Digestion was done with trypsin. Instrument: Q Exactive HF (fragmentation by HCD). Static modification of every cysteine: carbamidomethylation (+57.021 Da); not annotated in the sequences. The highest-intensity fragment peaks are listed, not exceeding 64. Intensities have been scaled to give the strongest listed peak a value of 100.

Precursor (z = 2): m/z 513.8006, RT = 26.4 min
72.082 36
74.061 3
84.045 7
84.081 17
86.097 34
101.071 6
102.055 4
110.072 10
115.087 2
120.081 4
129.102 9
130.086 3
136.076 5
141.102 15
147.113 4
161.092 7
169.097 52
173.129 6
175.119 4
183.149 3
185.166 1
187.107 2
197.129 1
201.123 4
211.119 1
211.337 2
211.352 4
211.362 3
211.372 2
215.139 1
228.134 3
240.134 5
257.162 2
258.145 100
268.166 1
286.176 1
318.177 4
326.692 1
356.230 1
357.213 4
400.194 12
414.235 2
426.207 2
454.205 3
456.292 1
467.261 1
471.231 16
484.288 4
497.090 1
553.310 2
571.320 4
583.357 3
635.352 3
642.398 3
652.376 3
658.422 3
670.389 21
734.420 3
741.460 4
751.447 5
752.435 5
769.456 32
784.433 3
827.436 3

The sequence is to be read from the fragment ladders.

Precursor (2+) at m/z 513.8006: neutral mass 1025.587 Da.

Reading the y ions from the C-terminus, with water plus a proton (19.018) as the start:
y2 161.092: +142.074 = a mass that would fit A + A
y3 258.145: +97.053 = P
y4 357.213: +99.068 = V
From the last y ion to the whole peptide (MH+): 669.38 = a gap, left open

b series, N-terminal residue first, counted from a proton (1.007):
b2 257.162: +256.155 = possibly K + Q (order not shown)
b4 484.288: +227.126 = possibly A + R, or L/I + N, or Q + V (order not shown)
b5 571.320: +87.032 = S
b6 670.389: +99.069 = V
b7 769.456: +99.067 = V
From the last b ion up to MH+ less water: 239.13 = a gap, left open

These singly charged ions give only part of the sequence: {256.155}{227.126}SVVP{142.074}.

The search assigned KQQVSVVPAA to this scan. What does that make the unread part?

256.155: KQ, 256.154 by calculation
227.126: QV, 227.127 by calculation
142.074: AA, 142.074 by calculation
Whole peptide: calculated 1025.587 Da, measured 1025.587.

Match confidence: 0.99
Identified fragments: y3 at 258.15, internal PA at 169.10, imm(V) at 72.08, b7 at 769.46, b6 at 670.39, imm(K-NH3) at 84.08, internal PA-CO at 141.10, imm(Q-NH3) at 84.05, y2 at 161.09, imm(Q) at 101.07, b7-NH3 at 752.44, b7-H2O at 751.45, b2-NH3 at 240.13, a7 at 741.46, y4 at 357.21, b4 at 484.29, b5 at 571.32, b6-H2O at 652.38, a6 at 642.40, internal QV at 228.13, b2 at 257.16, internal VS at 187.11, internal QVSV at 414.24, b5-H2O at 553.31, internal VP at 197.13, b6-H2O++ at 326.69, internal VPA at 268.17, b4-NH3 at 467.26, internal VSV at 286.18, a4 at 456.29